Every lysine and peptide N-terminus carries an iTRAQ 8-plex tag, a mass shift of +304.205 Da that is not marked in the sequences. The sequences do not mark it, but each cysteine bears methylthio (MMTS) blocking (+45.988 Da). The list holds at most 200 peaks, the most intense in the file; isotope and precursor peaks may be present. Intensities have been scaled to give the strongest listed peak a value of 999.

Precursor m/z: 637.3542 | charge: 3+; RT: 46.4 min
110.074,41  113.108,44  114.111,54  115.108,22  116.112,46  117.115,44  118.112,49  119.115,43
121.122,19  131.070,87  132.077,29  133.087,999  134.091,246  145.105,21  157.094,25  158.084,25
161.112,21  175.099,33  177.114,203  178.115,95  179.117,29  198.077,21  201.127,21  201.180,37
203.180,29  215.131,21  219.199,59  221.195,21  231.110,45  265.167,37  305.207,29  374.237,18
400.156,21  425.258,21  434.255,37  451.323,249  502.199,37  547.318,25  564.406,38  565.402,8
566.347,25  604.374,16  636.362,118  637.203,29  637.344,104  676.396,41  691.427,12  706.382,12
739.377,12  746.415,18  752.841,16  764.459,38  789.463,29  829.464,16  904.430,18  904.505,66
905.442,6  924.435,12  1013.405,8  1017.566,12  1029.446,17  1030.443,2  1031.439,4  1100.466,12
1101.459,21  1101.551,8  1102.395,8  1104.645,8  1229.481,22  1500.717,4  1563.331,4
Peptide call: EIEIDIEPTDK, very likely, 90%
PTMs: only the fixed ones
Molecular formula: C70[13C]14H140N18[15N]2O29
Intensity explained: 22%
Bond coverage: 8 of 10
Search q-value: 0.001
Ion assignments: 451.32 y1, 566.35 y2, 764.46 y4, 434.26 b1, 676.40 b3, 789.46 b4, 904.51 b5, 1017.57 b6, 113.11 reporter ion, 114.11 reporter ion, 115.11 reporter ion, 116.11 reporter ion, 117.12 reporter ion, 118.11 reporter ion, 119.12 reporter ion, 121.12 reporter ion

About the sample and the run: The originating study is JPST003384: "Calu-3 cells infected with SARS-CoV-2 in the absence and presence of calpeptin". The sample was taken from Homo sapiens. The sample: strain: Calu-3; material: cells. Cleaved with trypsin. Instrument of acquisition: TripleTOF 5600.